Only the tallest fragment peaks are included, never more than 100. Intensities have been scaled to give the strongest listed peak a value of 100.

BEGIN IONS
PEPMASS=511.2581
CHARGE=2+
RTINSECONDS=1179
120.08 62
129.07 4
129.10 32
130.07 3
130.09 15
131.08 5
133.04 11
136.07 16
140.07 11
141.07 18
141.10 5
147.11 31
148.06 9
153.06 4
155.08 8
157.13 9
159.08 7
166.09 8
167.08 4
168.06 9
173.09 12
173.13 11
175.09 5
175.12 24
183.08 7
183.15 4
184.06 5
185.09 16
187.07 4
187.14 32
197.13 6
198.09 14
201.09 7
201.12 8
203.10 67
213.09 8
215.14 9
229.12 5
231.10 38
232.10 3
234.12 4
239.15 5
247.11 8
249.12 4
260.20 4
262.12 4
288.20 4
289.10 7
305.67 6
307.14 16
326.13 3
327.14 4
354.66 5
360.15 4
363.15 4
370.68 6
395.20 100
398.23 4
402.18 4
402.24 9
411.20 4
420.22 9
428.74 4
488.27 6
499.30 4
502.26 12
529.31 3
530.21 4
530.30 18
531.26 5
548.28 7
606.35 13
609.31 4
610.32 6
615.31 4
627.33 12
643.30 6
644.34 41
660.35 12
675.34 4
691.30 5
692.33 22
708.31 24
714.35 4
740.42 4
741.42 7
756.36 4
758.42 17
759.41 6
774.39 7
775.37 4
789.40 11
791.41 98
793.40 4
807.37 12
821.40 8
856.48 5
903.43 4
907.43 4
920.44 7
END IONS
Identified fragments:
y6	791.41
a2	203.10
imm F	120.08
y5	644.34
b2	231.10
y1	175.12
y4	530.30
y3	402.24
b2-H2O	213.09
y6-NH3	774.39
y2	288.20
y7-NH3	903.43
b3-H2O	360.15
Putative IDs:
1. TEFNQNLR [confident]
PTMs: none
Monoisotopic mass: 1020.4989 Da
Precursor error: +2.7 ppm
Share of listed intensity explained: 32%
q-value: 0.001
Protein's organism: Caenorhabditis elegans
Order taken from the database: T1-E2

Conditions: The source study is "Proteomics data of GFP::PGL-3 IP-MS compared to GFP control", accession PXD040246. The specimen is from Caenorhabditis elegans. The proteins underwent trypsin digestion. Acquisition details: instrument Orbitrap Exploris 480, fragmentation HCD.